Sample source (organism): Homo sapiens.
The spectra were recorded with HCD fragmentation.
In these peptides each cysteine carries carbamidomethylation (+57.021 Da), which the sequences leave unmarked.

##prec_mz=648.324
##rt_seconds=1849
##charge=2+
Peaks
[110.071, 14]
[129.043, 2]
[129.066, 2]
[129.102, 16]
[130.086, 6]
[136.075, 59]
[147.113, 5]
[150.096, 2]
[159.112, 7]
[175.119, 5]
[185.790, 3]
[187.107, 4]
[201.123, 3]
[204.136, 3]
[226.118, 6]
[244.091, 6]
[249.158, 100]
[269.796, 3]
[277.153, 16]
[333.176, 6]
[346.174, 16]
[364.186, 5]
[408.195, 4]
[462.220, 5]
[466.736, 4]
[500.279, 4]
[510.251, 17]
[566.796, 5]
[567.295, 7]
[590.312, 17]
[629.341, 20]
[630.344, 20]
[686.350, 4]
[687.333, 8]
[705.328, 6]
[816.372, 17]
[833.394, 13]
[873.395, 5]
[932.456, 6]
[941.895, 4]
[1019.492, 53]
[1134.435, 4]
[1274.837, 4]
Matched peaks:
* 249.158 = a2
* 136.075 = imm(Y)
* 1019.492 = y9
* 510.251 = y9^2
* 816.372 = y7-17
* 590.312 = y5
* 277.153 = b2
* 346.174 = b3-18
* 129.102 = y1-18
* 833.394 = y7
* 687.333 = y6-18
* 159.112 = int(SV-28)
* 567.295 = y10^2 isotope
* 932.456 = y8
* 333.176 = y3
* 130.086 = y1-17
* 705.328 = y6
* 244.091 = int(QD)
* 566.796 = y10^2
* 147.113 = y1
* 462.220 = y4
* 364.186 = b3
* 187.107 = int(SV)
* 466.736 = y8^2
* 408.195 = y7-18^2
* 201.123 = int(IS)
Match: YISVQDKEGEK
Estimated confidence: 99%
Modified residues: none
Calculated mass: 1294.6405 Da
Bond coverage: 9 of 10
Protein: Protein PBDC1 (PBDC1, Q9BVG4)
Position in protein: 159-169
Species: Homo sapiens
Observed mass: 1294.633 Da